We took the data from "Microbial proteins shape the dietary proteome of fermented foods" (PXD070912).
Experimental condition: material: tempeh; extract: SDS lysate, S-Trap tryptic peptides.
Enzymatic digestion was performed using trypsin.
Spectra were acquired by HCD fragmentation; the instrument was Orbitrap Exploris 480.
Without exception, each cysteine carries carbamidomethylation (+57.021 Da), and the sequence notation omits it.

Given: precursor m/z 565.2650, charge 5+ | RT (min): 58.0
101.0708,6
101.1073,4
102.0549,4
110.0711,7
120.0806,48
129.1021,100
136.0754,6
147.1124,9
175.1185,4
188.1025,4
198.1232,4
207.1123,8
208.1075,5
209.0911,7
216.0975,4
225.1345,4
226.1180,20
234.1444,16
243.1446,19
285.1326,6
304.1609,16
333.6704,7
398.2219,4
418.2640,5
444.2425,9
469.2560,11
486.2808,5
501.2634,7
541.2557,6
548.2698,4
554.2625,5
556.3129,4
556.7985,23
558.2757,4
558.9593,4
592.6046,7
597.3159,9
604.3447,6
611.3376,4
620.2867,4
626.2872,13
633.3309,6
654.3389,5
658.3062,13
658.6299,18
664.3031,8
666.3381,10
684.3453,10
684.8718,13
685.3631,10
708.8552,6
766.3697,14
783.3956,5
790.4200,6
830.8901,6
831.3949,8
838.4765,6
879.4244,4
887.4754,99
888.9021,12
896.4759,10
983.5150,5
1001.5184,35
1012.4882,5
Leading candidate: HFLAQSFN[+0.9840]TNEDTAEKLRSPDDER at M+1 (tentative); or HFLAQSFNTN[+0.9840]EDTAEKLRSPDDER at M+1 (tentative); or HFLAQSFN[+0.9840]TN[+0.9840]EDTAEKLRSPDDER (speculative)
Precursor neutral mass: 2821.289 Da (M+1 peak)
What each peak is (best match):
101.0708,6 imm(Q)
101.1073,4 imm(K)
102.0549,4 imm(E)
110.0711,7 imm(H)
120.0806,48 imm(F)
129.1021,100 ?
136.0754,6 ?
147.1124,9 ?
175.1185,4 y1
188.1025,4 ?
198.1232,4 ?
207.1123,8 ?
208.1075,5 ?
209.0911,7 ?
216.0975,4 ?
225.1345,4 ?
226.1180,20 ?
234.1444,16 ?
243.1446,19 ?
285.1326,6 b2
304.1609,16 y2
333.6704,7 b6-18^2
398.2219,4 b3
418.2640,5 ?
444.2425,9 ?
469.2560,11 b4
486.2808,5 ?
501.2634,7 ?
541.2557,6 ?
548.2698,4 ?
554.2625,5 y14^3
556.3129,4 ?
556.7985,23 ?
558.2757,4 ?
558.9593,4 ?
592.6046,7 ?
597.3159,9 b5
604.3447,6 ?
611.3376,4 ?
620.2867,4 ?
626.2872,13 ?
633.3309,6 ?
654.3389,5 ?
658.3062,13 ?
658.6299,18 ?
664.3031,8 y17^3
666.3381,10 b6-18
684.3453,10 b6
684.8718,13 ?
685.3631,10 ?
708.8552,6 y12^2
766.3697,14 y13^2
783.3956,5 ?
790.4200,6 ?
830.8901,6 y14^2
831.3949,8 y14^2 iso1
838.4765,6 ?
879.4244,4 ?
887.4754,99 ?
888.9021,12 ?
896.4759,10 ?
983.5150,5 ?
1001.5184,35 ?
1012.4882,5 ?